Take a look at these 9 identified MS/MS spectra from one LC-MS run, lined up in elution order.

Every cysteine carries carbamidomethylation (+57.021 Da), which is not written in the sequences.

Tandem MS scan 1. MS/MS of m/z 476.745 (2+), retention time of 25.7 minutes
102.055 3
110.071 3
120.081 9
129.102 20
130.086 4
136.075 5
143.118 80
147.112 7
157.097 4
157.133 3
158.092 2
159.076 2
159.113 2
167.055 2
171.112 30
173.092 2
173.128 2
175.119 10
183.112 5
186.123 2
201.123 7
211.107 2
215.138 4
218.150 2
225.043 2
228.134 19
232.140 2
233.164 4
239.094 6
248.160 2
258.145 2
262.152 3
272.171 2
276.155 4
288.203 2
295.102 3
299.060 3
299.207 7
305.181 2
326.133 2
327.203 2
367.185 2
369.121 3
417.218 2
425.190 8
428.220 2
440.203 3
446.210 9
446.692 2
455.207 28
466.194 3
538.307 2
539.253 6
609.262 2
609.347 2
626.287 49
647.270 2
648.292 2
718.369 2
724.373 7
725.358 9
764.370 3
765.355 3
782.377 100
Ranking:
  AVGVSNYSR - 99%
Ion assignments:
y1: 175.119
y2: 262.152
y4: 539.253
y5: 626.287
y6: 725.358
y7: 782.377
b2: 171.112
b3: 228.134
b4: 327.203
y1-NH3: 158.092
y5-NH3: 609.262
y7-H2O: 764.370
y7-NH3: 765.355
a2: 143.118
a4: 299.207
VG-CO internal: 129.102
VG internal: 157.097
immonium Y: 136.075

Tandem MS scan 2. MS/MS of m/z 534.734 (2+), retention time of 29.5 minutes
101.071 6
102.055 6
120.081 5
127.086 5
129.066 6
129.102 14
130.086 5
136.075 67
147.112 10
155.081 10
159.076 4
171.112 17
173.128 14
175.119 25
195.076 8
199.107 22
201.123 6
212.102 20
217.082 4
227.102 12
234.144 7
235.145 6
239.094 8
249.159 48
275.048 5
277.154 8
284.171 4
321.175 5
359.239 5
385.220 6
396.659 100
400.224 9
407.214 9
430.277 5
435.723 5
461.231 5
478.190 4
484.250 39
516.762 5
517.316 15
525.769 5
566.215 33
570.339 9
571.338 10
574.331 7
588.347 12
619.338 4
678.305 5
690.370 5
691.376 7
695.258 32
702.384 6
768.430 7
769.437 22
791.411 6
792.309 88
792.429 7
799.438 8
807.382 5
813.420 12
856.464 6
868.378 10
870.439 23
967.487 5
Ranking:
  LYPECCAR - 99%
Ion assignments:
y1: 175.119
y4: 566.215
y5: 695.258
y6: 792.309
y6^2: 396.659
y7^2: 478.190
b2: 277.154
a2: 249.159
PE-CO internal: 199.107
PE internal: 227.102
immonium E: 102.055
immonium Y: 136.075

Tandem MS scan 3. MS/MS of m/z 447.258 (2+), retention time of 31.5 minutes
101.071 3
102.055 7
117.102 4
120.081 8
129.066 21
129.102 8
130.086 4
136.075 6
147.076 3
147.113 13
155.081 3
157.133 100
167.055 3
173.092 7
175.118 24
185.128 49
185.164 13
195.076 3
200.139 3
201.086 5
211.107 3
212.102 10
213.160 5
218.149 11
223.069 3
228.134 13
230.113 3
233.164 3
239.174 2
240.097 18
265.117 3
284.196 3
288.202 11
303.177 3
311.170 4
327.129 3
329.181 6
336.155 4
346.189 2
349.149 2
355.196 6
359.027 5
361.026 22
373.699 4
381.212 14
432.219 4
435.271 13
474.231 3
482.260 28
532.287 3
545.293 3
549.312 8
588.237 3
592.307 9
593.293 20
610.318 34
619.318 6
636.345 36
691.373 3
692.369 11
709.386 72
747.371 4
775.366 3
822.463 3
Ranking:
  ALVQTYAK - 99%
Ion assignments:
y1: 147.113
y2: 218.149
y3: 381.212
y4: 482.260
y5: 610.318
y6: 709.386
y6^2: 355.196
y7: 822.463
b2: 185.128
b3: 284.196
y1-H2O: 129.102
y1-NH3: 130.086
y2-H2O: 200.139
y5-H2O: 592.307
y5-NH3: 593.293
y6-H2O: 691.373
y6-H2O^2: 346.189
a2: 157.133
LV-CO internal: 185.164
QT-H2O internal: 212.102
LV internal: 213.160
VQ internal: 228.134
QT internal: 230.113
TY internal: 265.117
VQT-H2O internal: 311.170
VQT internal: 329.181
TYA internal: 336.155
immonium Q: 101.071
immonium Y: 136.075

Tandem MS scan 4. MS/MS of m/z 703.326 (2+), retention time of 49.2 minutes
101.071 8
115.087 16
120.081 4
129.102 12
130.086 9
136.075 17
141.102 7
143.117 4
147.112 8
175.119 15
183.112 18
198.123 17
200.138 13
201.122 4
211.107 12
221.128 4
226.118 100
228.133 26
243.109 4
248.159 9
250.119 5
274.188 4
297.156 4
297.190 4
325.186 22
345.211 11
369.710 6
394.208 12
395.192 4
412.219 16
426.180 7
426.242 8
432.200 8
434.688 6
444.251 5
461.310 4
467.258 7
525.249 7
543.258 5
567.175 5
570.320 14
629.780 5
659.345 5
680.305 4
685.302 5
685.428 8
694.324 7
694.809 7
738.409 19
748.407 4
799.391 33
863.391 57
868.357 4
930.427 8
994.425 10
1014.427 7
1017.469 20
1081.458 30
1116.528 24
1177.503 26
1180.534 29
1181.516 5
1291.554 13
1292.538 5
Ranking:
  PQVSMPEESM[Oxidation]VR - 99%
Ion assignments:
y1: 175.119
y2: 274.188
y7: 863.391
y7^2: 432.200
y8: 994.425
y9: 1081.458
y10: 1180.534
b2: 226.118
b3: 325.186
b4: 412.219
b5: 543.258
y7-CH4SO: 799.391
y8-CH4SO: 930.427
y9-CH4SO: 1017.469
y10-CH4SO: 1116.528
y11-NH3: 1291.554
b4-H2O: 394.208
b4-NH3: 395.192
b5-H2O: 525.249
a2: 198.123
a3: 297.190
parent-H2O^2: 694.324
parent-NH3^2: 694.809
QV-CO internal: 200.138
QV internal: 228.133
immonium Q: 101.071

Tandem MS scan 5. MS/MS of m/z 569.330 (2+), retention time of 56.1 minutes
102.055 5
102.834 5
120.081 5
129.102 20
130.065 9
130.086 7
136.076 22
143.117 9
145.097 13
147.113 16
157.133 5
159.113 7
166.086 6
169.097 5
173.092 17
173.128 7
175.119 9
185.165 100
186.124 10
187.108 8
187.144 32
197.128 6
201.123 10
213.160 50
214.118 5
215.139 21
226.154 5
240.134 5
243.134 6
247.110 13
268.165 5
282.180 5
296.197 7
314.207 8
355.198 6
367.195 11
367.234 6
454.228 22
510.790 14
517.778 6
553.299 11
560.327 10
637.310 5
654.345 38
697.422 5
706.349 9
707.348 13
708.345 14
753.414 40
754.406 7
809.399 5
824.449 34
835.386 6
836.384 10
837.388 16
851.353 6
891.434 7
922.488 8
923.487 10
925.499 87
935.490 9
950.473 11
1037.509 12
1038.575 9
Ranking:
  VLTAVTVSGYK - 99%
Ion assignments:
y1: 147.113
y3: 367.195
y4: 454.228
y5: 553.299
y6: 654.345
y7: 753.414
y8: 824.449
y9: 925.499
y10: 1038.575
b2: 213.160
b3: 314.207
y1-H2O: 129.102
y1-NH3: 130.086
y10-H2O^2: 510.790
b3-H2O: 296.197
b4-H2O: 367.234
a2: 185.165
parent-H2O^2: 560.327
TA-CO internal: 145.097
VS-CO internal: 159.113
VS-H2O internal: 169.097
TA internal: 173.092
VT-CO internal: 173.128
VS internal: 187.108
LT-CO internal: 187.144
LT-H2O internal: 197.128
VT internal: 201.123
LT internal: 215.139
immonium Y: 136.076

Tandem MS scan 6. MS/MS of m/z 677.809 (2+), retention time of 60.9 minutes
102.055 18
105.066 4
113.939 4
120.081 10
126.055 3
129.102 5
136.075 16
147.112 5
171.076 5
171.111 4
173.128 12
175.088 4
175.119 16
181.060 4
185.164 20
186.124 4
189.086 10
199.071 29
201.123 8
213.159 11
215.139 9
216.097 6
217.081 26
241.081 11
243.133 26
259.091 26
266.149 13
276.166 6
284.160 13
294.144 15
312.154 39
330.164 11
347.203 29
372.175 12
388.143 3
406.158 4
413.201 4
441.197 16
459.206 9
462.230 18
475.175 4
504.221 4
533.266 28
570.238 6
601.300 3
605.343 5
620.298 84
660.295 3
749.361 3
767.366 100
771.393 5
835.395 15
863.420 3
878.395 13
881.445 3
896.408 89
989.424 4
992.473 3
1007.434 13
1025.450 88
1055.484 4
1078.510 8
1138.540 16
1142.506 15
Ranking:
  ESIEEFSADATR - 99%
Ion assignments:
y1: 175.119
y2: 276.166
y3: 347.203
y4: 462.230
y5: 533.266
y6: 620.298
y7: 767.366
y8: 896.408
y9: 1025.450
y10: 1138.540
b2: 217.081
b3: 330.164
b4: 459.206
y7-H2O: 749.361
y8-H2O: 878.395
y9-H2O: 1007.434
y9-H2O^2: 504.221
b2-H2O: 199.071
b3-H2O: 312.154
b4-H2O: 441.197
b5-H2O: 570.238
a1: 102.055
a2: 189.086
SI-CO internal: 173.128
SI internal: 201.123
IE-CO internal: 215.139
EE-H2O internal: 241.081
IE internal: 243.133
EE internal: 259.091
IEE internal: 372.175
EEF internal: 406.158
immonium F: 120.081

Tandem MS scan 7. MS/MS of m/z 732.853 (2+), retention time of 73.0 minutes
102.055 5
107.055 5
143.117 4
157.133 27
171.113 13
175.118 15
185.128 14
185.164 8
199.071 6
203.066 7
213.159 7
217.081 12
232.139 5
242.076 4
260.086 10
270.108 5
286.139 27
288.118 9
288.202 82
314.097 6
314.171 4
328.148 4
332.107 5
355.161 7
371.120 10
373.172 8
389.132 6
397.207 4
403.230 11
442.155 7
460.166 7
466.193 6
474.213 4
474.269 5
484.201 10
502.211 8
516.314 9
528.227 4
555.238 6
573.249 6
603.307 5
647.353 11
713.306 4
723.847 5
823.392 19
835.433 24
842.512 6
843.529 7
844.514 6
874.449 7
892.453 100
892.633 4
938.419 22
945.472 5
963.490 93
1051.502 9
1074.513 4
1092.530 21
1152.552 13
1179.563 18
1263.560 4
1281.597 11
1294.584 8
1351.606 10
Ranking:
  LGDSEAGTSMLDIR - 99%
Ion assignments:
y1: 175.118
y2: 288.202
y3: 403.230
y4: 516.314
y5: 647.353
y7: 835.433
y8: 892.453
y9: 963.490
y10: 1092.530
y11: 1179.563
y12: 1294.584
y13: 1351.606
b2: 171.113
b3: 286.139
b4: 373.172
b5: 502.211
b6: 573.249
y8-H2O: 874.449
y9-H2O: 945.472
y10-H2O: 1074.513
b4-H2O: 355.161
b5-H2O: 484.201
b6-H2O: 555.238
b8-H2O: 713.306
a2: 143.117
parent-H2O^2: 723.847
SE-H2O internal: 199.071
DS internal: 203.066
SE internal: 217.081
GDS-H2O internal: 242.076
GDS internal: 260.086
SEA-H2O internal: 270.108
SEA internal: 288.118
DSE-H2O internal: 314.097
DSE internal: 332.107
GDSE internal: 389.132
immonium E: 102.055

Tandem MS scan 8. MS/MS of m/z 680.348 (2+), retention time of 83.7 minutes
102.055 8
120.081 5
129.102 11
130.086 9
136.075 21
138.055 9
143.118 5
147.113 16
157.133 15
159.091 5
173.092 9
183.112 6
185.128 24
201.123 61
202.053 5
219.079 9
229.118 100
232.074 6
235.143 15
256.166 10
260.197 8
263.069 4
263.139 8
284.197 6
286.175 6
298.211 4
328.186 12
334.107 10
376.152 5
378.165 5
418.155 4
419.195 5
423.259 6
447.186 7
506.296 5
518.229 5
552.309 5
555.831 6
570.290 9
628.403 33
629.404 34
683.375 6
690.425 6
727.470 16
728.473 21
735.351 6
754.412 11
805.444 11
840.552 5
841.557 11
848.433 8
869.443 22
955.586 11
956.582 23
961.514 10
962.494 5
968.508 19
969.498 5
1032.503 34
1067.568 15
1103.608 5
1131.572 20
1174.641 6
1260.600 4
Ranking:
  VEVYDAIM[Oxidation]YLK - 99%
Ion assignments:
y1: 147.113
y2: 260.197
y3: 423.259
y4: 570.290
y5: 683.375
y6: 754.412
y7: 869.443
y8: 1032.503
y9: 1131.572
y10: 1260.600
b2: 229.118
b3: 328.186
y1-H2O: 129.102
y1-NH3: 130.086
y4-CH4SO: 506.296
y7-CH4SO: 805.444
y8-CH4SO: 968.508
y9-CH4SO: 1067.568
a2: 201.123
VY-CO internal: 235.143
VY internal: 263.139
VYD internal: 378.165
DAIM[Oxidation] internal: 447.186
immonium E: 102.055
immonium Y: 136.075
Looks chimeric with: LAAM[Oxidation]DIVPASLLK (2+, m/z 679.39): b2 185.128, b3 256.166, b5 518.229, y6 628.403, y7 727.470, y8 840.552

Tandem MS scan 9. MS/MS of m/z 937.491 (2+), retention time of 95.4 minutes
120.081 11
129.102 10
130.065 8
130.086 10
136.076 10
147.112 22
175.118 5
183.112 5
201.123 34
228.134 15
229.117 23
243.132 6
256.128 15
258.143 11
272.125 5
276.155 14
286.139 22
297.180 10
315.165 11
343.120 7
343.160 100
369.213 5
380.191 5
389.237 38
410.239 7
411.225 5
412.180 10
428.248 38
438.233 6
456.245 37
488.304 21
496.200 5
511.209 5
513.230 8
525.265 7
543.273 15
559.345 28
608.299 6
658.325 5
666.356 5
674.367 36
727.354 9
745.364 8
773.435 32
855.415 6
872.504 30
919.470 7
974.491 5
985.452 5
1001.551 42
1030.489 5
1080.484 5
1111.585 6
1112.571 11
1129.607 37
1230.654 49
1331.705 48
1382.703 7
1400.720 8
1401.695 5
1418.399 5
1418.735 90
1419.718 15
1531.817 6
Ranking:
  DLGGLSTTQEVVDAVLEK - 99%
Ion assignments:
y1: 147.112
y2: 276.155
y3: 389.237
y4: 488.304
y5: 559.345
y6: 674.367
y7: 773.435
y8: 872.504
y9: 1001.551
y10: 1129.607
y11: 1230.654
y12: 1331.705
y12^2: 666.356
y13: 1418.735
y14: 1531.817
b2: 229.117
b3: 286.139
b4: 343.160
b5: 456.245
b6: 543.273
b8: 745.364
y1-H2O: 129.102
y1-NH3: 130.086
y10-H2O: 1111.585
y10-NH3: 1112.571
y13-H2O: 1400.720
y13-NH3: 1401.695
b5-H2O: 438.233
b6-H2O: 525.265
b8-H2O: 727.354
b9-H2O: 855.415
b10-NH3: 985.452
a2: 201.123
a3: 258.143
a4: 315.165
a5: 428.248
LGG internal: 228.134
LE internal: 243.132

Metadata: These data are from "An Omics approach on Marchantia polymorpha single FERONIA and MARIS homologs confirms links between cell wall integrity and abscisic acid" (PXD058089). Species: Marchantia polymorpha. The sample: run type: fraction series; material: thallus with rhizoids; pooled conditions: Tak-1, Tak-2, Mpfer-1, Mpmri-1; extract: strong cation exchange fractionation; fraction: SCX fraction 5. Proteins were subjected to digestion with trypsin. Mass spectrometer Q Exactive Plus, fragmentation HCD.